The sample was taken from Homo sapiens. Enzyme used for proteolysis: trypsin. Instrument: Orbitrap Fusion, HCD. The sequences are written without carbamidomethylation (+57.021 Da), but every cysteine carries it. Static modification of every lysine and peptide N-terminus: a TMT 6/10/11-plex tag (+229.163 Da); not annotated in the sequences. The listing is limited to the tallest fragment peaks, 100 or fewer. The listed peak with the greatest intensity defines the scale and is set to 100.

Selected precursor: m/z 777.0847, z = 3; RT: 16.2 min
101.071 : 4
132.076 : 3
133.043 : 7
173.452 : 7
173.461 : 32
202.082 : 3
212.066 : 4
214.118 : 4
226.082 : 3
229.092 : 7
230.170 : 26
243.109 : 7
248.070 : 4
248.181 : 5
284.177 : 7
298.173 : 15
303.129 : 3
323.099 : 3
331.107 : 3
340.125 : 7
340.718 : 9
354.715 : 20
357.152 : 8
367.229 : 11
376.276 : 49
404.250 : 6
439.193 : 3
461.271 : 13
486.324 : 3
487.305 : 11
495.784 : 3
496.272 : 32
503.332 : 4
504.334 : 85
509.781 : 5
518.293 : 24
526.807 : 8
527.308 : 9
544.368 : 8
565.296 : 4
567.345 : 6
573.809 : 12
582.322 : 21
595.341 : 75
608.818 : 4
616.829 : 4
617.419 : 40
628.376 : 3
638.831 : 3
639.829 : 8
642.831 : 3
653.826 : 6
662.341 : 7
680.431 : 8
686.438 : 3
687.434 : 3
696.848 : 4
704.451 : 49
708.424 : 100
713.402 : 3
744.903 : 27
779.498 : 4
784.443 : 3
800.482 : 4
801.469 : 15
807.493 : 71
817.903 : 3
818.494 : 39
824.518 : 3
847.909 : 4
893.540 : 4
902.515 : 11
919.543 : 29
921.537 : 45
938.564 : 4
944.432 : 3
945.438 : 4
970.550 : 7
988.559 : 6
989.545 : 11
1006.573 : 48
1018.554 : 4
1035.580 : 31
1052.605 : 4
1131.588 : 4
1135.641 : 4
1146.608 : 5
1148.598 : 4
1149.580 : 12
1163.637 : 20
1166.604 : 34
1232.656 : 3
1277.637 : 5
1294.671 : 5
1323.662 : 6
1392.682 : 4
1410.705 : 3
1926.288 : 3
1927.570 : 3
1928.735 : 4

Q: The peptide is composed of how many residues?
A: Residue count: 16.

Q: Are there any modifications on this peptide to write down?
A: None.

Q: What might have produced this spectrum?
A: HEVIVNNQCSTNSLQK
How sure: 99%
Lower-ranked matches: none found

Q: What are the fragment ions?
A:
- 101.071: immonium Q
- 133.043: immonium C(cam)
- 202.082: int NS
- 214.118: int VN
- 229.092: int NN
- 230.170: whole tag
- 243.109: int NQ
- 248.070: int CS
- 298.173: b3²⁺
- 303.129: int STN
- 354.715: b4²⁺
- 357.152: int NNQ
- 367.229: b1
- 376.276: y1
- 404.250: b5²⁺
- 461.271: b6²⁺
- 486.324: y2-H2O
- 487.305: y2-NH3
- 496.272: b2
- 504.334: y2
- 509.781: b7-NH3²⁺
- 518.293: b7²⁺
- 567.345: a3
- 573.809: b8-NH3²⁺
- 582.322: b8²⁺
- 595.341: b3
- 617.419: y3
- 638.831: y9-H2O²⁺
- 653.826: b9-NH3²⁺
- 662.341: b9²⁺
- 680.431: a4
- 686.438: y4-H2O
- 696.848: b10-H2O²⁺
- 704.451: y4
- 708.424: b4
- 779.498: a5
- 800.482: y5-H2O
- 801.469: y5-NH3
- 807.493: b5
- 818.494: y5
- 847.909: b13-H2O²⁺
- 893.540: a6
- 902.515: y6-NH3
- 919.543: y6
- 921.537: b6
- 988.559: y7-H2O
- 989.545: y7-NH3
- 1006.573: y7
- 1018.554: b7-NH3
- 1035.580: b7
- 1135.641: a8
- 1146.608: b8-NH3
- 1148.598: y8-H2O
- 1149.580: y8-NH3
- 1163.637: b8
- 1166.604: y8
- 1277.637: y9-NH3
- 1294.671: y9
- 1323.662: b9
- 1392.682: b10-H2O
- 1410.705: b10

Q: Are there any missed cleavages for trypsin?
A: Zero.

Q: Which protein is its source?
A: A-kinase anchor protein 4 (AKAP4, Q5JQC9), residues 757 to 772.

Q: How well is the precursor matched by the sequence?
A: Theoretical m/z 777.0827; mass error +2.6 ppm.